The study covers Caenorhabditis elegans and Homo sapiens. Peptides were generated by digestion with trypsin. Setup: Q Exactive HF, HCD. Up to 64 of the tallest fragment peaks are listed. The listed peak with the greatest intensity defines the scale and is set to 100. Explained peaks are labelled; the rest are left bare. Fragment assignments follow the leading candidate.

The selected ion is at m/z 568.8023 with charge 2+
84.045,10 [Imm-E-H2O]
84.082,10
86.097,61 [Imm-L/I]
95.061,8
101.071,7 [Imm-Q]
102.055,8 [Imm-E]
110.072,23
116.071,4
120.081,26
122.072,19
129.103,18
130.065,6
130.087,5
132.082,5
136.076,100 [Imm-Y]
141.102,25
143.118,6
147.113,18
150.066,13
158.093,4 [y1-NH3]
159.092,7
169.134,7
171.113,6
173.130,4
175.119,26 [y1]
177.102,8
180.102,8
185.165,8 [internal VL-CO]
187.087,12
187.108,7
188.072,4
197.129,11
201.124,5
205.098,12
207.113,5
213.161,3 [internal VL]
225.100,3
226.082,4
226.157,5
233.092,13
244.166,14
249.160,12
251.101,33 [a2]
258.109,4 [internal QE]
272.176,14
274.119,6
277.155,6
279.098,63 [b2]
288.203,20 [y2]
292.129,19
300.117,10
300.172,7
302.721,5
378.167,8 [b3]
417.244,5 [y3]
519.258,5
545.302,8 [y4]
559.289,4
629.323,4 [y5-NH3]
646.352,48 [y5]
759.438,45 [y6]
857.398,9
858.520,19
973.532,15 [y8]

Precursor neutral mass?
(m/z − 1.00728) × 2 = 1135.590 Da.

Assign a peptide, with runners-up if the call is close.
YDVLTQEIR 0.99

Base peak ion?
Ion: Imm-Y. m/z: 136.076. Corresponds to the immonium ion of tyrosine.

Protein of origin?
Piwi domain-containing protein (sago-2, A0A0U1RML5, Caenorhabditis elegans), residues 571 to 579 (not unique: other genes encoding it, 1).

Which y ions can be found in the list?
y1, y2, y3, y4, y5, y6 and y8.

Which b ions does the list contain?
b2 and b3.